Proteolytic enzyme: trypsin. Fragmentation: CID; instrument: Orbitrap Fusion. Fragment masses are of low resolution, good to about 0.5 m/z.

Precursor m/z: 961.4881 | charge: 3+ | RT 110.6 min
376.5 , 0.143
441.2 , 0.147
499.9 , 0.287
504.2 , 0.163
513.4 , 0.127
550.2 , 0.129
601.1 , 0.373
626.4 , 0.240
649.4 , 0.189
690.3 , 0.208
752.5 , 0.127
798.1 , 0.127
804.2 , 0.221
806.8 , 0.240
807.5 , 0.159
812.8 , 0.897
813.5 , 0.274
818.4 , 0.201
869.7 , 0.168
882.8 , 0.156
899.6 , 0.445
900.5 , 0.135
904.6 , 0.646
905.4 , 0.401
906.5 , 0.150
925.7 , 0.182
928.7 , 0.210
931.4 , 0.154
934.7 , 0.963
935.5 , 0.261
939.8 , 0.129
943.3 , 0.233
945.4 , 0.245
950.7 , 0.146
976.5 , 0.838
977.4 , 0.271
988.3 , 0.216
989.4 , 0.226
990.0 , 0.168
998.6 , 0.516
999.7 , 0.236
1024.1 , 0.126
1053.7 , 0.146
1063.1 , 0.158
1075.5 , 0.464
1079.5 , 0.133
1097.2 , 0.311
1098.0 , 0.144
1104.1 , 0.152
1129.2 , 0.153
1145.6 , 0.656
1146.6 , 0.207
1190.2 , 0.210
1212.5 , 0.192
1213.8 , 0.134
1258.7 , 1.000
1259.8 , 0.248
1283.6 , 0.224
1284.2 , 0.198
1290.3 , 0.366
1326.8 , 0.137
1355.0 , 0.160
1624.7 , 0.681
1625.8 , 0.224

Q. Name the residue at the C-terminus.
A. Arginine, symbol R.

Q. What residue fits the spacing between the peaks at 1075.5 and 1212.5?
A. The gap amounts to 137.0; the matching residue is histidine (H) at residue mass 137.1.

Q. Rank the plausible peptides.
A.
#1 [TMT6plex]-SPVIGSEVFLPNSNHVASGAGEAEER (0.99)

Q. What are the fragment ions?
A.
y4: 504.2
y6: 690.3
y8: 818.4
y9: 905.4
y10: 976.5
y11: 1075.5
y12: 1212.5
y16: 1624.7
y16²⁺: 812.8
y17²⁺: 869.7
y18²⁺: 943.3
y22²⁺: 1129.2
y25²⁺: 1283.6
b3: 513.4
b4: 626.4
b7: 899.6
b8: 998.6
b9: 1145.6
b10: 1258.7
b15²⁺: 904.6
b17²⁺: 989.4
b20²⁺: 1097.2
b22²⁺: 1190.2
b24²⁺: 1290.3
b25²⁺: 1355.0
b6-H2O: 752.5
b18-H2O²⁺: 1024.1
b7+i: 900.5
y9+i: 906.5
y10+i: 977.4
b8+i: 999.7
b9+i: 1146.6
b10+i: 1259.8
y16+i: 1625.8

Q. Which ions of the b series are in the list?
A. b3, b4, b7, b8, b9, b10, b15, b17, b20, b22, b24 and b25.

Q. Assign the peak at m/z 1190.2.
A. m/z 1190.2: b22²⁺, the first 22 residues (SPVIGSEVFLPNSNHVASGAGE), charge 2+.

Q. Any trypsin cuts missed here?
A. No, none.

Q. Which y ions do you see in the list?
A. y4, y6, y8, y9, y10, y11, y12, y16, y17, y18, y22 and y25.